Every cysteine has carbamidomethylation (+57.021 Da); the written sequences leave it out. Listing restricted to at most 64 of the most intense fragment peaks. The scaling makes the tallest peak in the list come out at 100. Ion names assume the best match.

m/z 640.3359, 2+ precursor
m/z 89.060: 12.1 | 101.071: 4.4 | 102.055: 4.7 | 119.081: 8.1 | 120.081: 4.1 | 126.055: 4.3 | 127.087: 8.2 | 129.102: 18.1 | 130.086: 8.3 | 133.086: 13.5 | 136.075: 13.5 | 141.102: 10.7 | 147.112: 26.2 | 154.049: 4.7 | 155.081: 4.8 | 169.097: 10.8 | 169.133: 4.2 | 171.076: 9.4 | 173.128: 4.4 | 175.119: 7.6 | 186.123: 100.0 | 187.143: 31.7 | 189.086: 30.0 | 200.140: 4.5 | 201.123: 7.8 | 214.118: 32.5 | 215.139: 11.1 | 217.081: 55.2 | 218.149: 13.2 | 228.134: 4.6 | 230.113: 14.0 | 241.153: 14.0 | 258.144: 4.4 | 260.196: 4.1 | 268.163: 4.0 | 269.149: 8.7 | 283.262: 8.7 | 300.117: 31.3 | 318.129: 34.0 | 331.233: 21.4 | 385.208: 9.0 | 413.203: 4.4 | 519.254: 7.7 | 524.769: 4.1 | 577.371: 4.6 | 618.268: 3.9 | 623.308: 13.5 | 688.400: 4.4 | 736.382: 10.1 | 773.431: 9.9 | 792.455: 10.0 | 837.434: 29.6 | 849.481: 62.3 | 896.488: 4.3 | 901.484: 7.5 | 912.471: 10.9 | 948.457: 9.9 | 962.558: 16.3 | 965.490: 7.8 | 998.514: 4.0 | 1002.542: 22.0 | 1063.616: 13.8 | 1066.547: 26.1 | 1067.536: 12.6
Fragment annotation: 147.112 y1, 260.196 y2, 623.308 y5, 736.382 y6, 837.434 y7, 965.490 y8, 1066.547 y9, 214.118 b2, 129.102 y1-H2O, 130.086 y1-NH3, 948.457 y8-NH3, 1002.542 y9-CH4SO, 524.769 y9-H2O 2+, 186.123 a2, 101.071 immonium Q
Shortlist:
1. NVTQTLM(ox)DTLK (0.99)
Mods: oxidation on M7 | Molecular formula: C53H94N14O20S | Monoisotopic mass: 1278.6490 Da | Intensity explained: 34% | Cleavages seen: 7 of 10 | Protein: Rab3 GTPase-activating protein non-catalytic subunit (Rab3gap2, Q8BMG7) | Residues: 609-619 | Organism: Mus musculus
Likely also present: SETLGSQFVLAK/2 at m/z 640.35, with 217.081 b2, 218.149 y2, 318.129 b3, 331.233 y3, 577.371 y5, 792.455 y7, 849.481 y8, 962.558 y9, 1063.616 y10

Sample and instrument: Taxon: Mus musculus. Sample details: medium: heavy lysine (13C6-lysine) diet. Protease used: trypsin. Fragmentation by HCD; spectra measured on Q Exactive.